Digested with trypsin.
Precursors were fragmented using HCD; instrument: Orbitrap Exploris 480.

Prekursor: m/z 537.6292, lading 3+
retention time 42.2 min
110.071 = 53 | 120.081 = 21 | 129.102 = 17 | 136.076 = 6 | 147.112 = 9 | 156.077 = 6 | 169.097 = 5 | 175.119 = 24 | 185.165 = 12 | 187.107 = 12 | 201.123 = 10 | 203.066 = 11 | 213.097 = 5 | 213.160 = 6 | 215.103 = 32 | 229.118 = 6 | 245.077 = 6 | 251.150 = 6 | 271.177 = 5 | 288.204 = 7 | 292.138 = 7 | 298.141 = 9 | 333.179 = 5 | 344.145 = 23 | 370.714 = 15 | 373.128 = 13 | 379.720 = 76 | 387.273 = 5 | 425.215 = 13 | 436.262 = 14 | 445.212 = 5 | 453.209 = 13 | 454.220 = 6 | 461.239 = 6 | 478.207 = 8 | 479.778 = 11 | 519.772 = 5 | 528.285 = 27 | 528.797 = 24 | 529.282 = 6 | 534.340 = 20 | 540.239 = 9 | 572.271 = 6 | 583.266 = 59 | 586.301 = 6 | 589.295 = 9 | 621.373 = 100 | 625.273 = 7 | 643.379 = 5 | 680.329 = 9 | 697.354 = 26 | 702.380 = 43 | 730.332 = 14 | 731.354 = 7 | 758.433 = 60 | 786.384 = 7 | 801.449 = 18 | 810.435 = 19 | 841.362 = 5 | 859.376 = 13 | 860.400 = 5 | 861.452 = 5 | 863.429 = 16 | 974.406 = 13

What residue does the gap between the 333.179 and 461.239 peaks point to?
The two peaks differ by 128.060; this matches glutamine (Q), residue mass 128.059.

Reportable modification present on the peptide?
No, there is none to report.

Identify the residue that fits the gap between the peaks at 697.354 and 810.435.
Subtraction gives 113.081, which matches the residue mass of leucine or isoleucine (L/I) (113.084).

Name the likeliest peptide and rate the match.
DLKPENIVLQQGEK [almost certain, 99%]

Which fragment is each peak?
147.112 y1, 333.179 y3, 461.239 y4, 589.295 y5, 702.380 y6, 801.449 y7, 229.118 b2, 697.354 b6, 810.435 b7, 129.102 y1-18, 572.271 y5-17, 436.262 b4-18, 680.329 b6-17, 201.123 a2

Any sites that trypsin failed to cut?
There are none.

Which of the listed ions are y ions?
y1, y3, y4, y5, y6 and y7.

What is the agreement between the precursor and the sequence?
The theoretical value, m/z 537.6298, yields a relative error of -1.1 ppm.

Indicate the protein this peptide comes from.
Inhibitor of nuclear factor kappa-B kinase subunit beta (Ikbkb, O88351), residues 145 to 158.